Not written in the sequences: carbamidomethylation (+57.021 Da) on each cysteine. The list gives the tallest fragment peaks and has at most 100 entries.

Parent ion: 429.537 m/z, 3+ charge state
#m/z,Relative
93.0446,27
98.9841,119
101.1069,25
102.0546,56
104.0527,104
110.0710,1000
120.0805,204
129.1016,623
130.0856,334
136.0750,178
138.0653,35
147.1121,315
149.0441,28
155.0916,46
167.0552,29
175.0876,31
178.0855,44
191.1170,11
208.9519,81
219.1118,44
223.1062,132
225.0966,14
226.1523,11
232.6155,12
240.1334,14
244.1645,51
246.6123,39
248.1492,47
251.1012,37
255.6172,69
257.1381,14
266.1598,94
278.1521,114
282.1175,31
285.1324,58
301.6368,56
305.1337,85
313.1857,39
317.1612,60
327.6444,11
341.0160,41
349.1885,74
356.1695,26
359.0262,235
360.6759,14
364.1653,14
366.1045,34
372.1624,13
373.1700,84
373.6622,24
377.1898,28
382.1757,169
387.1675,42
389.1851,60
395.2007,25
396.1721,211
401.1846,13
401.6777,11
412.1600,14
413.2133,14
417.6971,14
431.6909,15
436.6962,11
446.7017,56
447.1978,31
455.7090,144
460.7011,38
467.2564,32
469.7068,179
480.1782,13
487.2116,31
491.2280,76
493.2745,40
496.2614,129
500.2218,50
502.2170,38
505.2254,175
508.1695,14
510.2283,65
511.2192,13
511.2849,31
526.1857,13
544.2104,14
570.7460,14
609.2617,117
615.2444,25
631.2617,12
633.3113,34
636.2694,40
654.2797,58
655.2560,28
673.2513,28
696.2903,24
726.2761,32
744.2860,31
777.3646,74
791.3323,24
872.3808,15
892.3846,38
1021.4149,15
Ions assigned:
147.1121 y(1)
278.1521 y(2)
349.1885 y(3)
496.2614 y(4)
633.3113 y(5)
317.1612 y(5)++
360.6759 y(6)++
777.3646 y(7)
389.1851 y(7)++
892.3846 y(8)
446.7017 y(8)++
511.2192 y(9)++
266.1598 b(2)
395.2007 b(3)
510.2283 b(4)
255.6172 b(4)++
654.2797 b(6)
327.6444 b(6)++
791.3323 b(7)
396.1721 b(7)++
469.7068 b(8)++
505.2254 b(9)++
570.7460 b(10)++
129.1016 y(1)-H2O
130.0856 y(1)-NH3
502.2170 y(9)-H2O++
248.1492 b(2)-H2O
377.1898 b(3)-H2O
246.6123 b(4)-H2O++
636.2694 b(6)-H2O
387.1675 b(7)-H2O++
460.7011 b(8)-H2O++
191.1170 int. FA-CO
219.1118 int. FA
225.0966 int. SH
257.1381 int. HF-CO
282.1175 int. GSH
285.1324 int. HF
356.1695 int. HFA
372.1624 int. SHF
373.1700 int. KEN(+0.98)
487.2116 int. HFAM
101.1069 K immonium
102.0546 E immonium
104.0527 M immonium
110.0710 H immonium
120.0805 F immonium
447.1978 y(8)++ M+1
Leading candidate: HKEN(+0.98)GSHFAMK - 99%
Molecular formula: C55H83N17O17S | Intensity explained: 67% | Bonds covered: 9 of 10 | Precursor neutral mass: 1285.589 Da | Order not shown by the fragments: H1-K2

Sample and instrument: Derived from Xenopus tropicalis. Sample conditions: material: whole embryo lysate, soluble fraction; genotype: wild type; treatment: uninjected control; time: stage 10. Recorded on LTQ Orbitrap Elite.